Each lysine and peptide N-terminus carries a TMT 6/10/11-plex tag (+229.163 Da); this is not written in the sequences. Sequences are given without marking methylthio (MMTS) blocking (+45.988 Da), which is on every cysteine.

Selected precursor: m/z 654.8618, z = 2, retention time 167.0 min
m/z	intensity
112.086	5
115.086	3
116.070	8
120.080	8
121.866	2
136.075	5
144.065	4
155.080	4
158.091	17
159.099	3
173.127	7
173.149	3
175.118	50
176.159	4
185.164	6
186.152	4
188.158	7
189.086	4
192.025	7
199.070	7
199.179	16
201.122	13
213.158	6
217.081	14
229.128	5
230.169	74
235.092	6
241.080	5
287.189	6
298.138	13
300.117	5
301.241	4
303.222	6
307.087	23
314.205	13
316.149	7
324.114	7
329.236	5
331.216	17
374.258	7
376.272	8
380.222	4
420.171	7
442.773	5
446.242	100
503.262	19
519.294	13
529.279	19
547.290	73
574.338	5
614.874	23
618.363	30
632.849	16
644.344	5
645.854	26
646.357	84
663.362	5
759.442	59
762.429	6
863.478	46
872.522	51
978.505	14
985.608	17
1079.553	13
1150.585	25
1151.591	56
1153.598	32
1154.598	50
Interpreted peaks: y1 +R at 175.118 | y2 +C at 324.114 | y5 +IIL at 663.362 | y6 +V at 762.429 | y7 +T at 863.478 | y8 +D at 978.505 | b1 +T at 331.216 | b2 +D at 446.242 | b3 +T at 547.290 | b4 +V at 646.357 | b5 +I at 759.442 | b6 +I at 872.522 | b7 +L at 985.608 | y1-NH3 at 158.091 | y2-NH3 at 307.087 | y3-NH3 at 420.171 | b3-H2O at 529.279 | a1 at 303.222 | a3 at 519.294 | a4 at 618.363 | precursor-H2O++ at 645.854 | int. TV-CO at 173.127 | int. VI-CO at 185.164 | int. DT-CO at 189.086 | int. DT-H2O at 199.070 | int. TV at 201.122 | int. VI at 213.158 | int. DT at 217.081 | int. DTV-H2O at 298.138 | int. TVI at 314.205 | int. DTV at 316.149 | imm R-NH3 at 112.086 | intact tag at 230.169
Plausible peptides: {"TDTVIILCR": "very high, 99%"}
PTMs: only the fixed ones | Chemical formula: C53[13C]4H102N13[15N]O16S2 | Monoisotopic mass: 1307.7144 Da | Error: -4.1 ppm | Cleavages seen: 8 of 8 | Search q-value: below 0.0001

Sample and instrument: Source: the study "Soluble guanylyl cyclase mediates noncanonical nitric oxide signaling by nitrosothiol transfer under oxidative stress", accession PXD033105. The study covers Mus musculus and Rattus norvegicus. Enzyme: trypsin. The mass spectrometer used for acquisition was Q Exactive HF.